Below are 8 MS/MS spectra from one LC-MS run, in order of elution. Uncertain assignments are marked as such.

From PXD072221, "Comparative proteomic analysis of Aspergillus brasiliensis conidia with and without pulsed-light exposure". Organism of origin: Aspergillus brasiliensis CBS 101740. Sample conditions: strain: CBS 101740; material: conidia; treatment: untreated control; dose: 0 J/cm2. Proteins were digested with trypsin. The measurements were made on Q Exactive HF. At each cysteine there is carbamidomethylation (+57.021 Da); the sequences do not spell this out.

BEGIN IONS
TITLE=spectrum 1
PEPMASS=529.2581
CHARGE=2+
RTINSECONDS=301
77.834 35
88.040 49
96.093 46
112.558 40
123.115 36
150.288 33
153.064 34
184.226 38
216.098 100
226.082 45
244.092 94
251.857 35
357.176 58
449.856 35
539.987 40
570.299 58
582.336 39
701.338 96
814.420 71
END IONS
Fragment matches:
y(5) 570.30
y(6) +M 701.34
y(7) +I 814.42
b(2) +NE 244.09
b(3) +I 357.18
b(2)-H2O 226.08
a(2) 216.10
Proposed peptides:
* NEIMQSHAK	90%
Calculated mass: 1056.5022 Da | Stretches of unproven order: N1-E2, Q5-K9

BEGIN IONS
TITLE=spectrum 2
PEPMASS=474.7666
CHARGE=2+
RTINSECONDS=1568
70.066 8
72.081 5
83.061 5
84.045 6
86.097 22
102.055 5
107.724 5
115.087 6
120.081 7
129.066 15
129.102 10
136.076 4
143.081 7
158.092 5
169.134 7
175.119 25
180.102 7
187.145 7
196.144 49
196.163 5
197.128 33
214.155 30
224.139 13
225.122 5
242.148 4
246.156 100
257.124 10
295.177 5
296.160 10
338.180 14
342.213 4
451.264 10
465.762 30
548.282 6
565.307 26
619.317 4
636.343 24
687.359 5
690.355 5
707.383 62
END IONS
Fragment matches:
y(1) +R 175.12
y(2) +Y 338.18
y(3) +I 451.26
y(4) +N 565.31
y(5) +A 636.34
y(6) +A 707.38
b(2) +QI 242.15
y(1)-NH3 158.09
y(4)-NH3 548.28
y(5)-NH3 619.32
y(6)-NH3 690.36
b(2)-H2O 224.14
b(2)-NH3 225.12
b(3)-H2O 295.18
b(3)-NH3 296.16
a(2) 214.16
precursor-H2O++ 465.76
internal-AA-CO 115.09
internal-AA 143.08
internal-AAN 257.12
imm. Q-NH3 84.05
imm. L/I 86.10
imm. Y 136.08
Proposed peptides:
* QIAANIYR	99%
Calculated mass: 947.5189 Da | Stretches of unproven order: Q1-I2

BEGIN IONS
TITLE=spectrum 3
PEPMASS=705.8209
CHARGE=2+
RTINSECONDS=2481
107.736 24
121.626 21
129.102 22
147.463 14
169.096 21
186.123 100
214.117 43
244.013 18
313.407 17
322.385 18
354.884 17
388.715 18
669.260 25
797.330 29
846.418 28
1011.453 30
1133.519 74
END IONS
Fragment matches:
y(5) 669.26
y(6) +Q 797.33
y(8) +TI 1011.45
b(2) +NV 214.12
y(7)-CH4SO 846.42
y(10)-CH4SO 1133.52
a(2) 186.12
Proposed peptides:
* NVDATIQSMEM(+15.99)R	45%
* NVDATIQSM(+15.99)EMR	40%
The doubt is over which residue is modified.

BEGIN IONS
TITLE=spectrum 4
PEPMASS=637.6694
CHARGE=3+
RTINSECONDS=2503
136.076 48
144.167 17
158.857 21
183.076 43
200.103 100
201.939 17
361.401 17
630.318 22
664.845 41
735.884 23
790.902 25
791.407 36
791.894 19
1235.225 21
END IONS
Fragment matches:
y(11)++ 664.85
y(13)++ +AA 735.88
b(2) +AQ 200.10
y(14)-H2O++ 790.90
y(14)-NH3++ 791.41
b(2)-NH3 183.08
imm. Y 136.08
Proposed peptides:
* AQIQAAYDSYKVNLQAK	60%

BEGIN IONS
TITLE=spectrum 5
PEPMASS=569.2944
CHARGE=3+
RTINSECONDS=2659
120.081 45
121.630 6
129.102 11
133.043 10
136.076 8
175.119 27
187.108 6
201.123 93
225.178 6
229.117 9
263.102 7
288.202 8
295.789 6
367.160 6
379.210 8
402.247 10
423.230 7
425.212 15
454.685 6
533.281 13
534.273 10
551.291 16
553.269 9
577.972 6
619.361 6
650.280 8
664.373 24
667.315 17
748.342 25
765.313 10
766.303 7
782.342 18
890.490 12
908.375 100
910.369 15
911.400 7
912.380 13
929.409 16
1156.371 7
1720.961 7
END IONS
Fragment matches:
y(1) +R 175.12
y(3) +SY 425.21
y(4) +Q 553.27
y(5) +N 667.32
y(6) +D 782.34
y(7) +F 929.41
b(3) +QLH 379.21
b(5) +TA 551.29
b(6) +I 664.37
y(5)-NH3 650.28
y(6)-NH3 765.31
y(7)-H2O 911.40
y(7)-NH3 912.38
b(5)-H2O 533.28
b(5)-NH3 534.27
internal-FD 263.10
imm. F 120.08
imm. Y 136.08
Proposed peptides:
* QLHTAILFDNQSYR	99%
Calculated mass: 1704.8584 Da | Stretches of unproven order: Q1-H3, T4-A5, S12-Y13

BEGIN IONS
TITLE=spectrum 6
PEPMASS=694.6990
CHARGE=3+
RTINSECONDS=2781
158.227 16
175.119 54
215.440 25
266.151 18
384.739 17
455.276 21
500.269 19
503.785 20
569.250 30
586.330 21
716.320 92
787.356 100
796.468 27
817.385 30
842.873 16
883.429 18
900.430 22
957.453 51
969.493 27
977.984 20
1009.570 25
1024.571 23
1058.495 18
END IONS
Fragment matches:
y(1) +R 175.12
y(4) +CYA 569.25
y(5) +F 716.32
y(6) +A 787.36
y(7) +L 900.43
y(8) +G 957.45
y(9) +T 1058.50
b(7) 796.47
b(8)++ +I 455.28
b(9) +D 1024.57
y(7)-NH3 883.43
b(9)-H2O++ 503.79
Proposed peptides:
* KTLREPAIDTGLAFCYAR	99%
Calculated mass: 2081.0728 Da | Stretches of unproven order: K1-A7, C15-A17

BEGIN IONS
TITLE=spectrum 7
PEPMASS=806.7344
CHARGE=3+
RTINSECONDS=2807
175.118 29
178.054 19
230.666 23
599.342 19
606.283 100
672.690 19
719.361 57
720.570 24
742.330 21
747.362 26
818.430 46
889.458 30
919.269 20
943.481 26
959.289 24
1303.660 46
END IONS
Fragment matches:
y(1) +R 175.12
y(6) 606.28
y(7) +L 719.36
y(8) +V 818.43
y(9) +A 889.46
y(13) 1303.66
b(9) 943.48
Proposed peptides:
* AKEEESGVLATPESTAVLGEASSR	90%
Calculated mass: 2417.1922 Da | Stretches of unproven order: A1-L9, A10-T11, P12-T15, G19-S23

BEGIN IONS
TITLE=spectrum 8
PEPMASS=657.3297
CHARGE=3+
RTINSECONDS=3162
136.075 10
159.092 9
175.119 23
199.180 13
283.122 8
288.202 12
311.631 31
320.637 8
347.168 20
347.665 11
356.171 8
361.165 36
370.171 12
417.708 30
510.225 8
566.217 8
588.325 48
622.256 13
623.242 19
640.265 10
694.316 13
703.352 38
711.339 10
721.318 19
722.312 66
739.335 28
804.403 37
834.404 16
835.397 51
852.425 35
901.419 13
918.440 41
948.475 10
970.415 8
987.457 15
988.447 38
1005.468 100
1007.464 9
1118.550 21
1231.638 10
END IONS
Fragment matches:
y(1) +R 175.12
y(2) +L 288.20
y(4) +NW 588.33
y(5) +D 703.35
y(6) +T 804.40
y(7) +N 918.44
y(8) +S 1005.47
y(9) +I 1118.55
y(10) +L 1231.64
b(6) 640.27
b(6)++ 320.64
b(7) +V 739.34
b(7)++ 370.17
b(8) +L 852.43
y(7)-NH3 901.42
y(8)-H2O 987.46
y(8)-NH3 988.45
b(5)-NH3 566.22
b(5)-H2O++ 283.12
b(6)-H2O 622.26
b(6)-NH3 623.24
b(6)-H2O++ 311.63
b(7)-H2O 721.32
b(7)-NH3 722.31
b(7)-H2O++ 361.17
b(8)-H2O 834.40
b(8)-NH3 835.40
b(8)-H2O++ 417.71
b(9)-NH3 948.48
a(7) 711.34
imm. W 159.09
Proposed peptides:
* QTTDHGVLISNTDNWLR	99%
Calculated mass: 1968.9654 Da | Stretches of unproven order: Q1-G6, N14-W15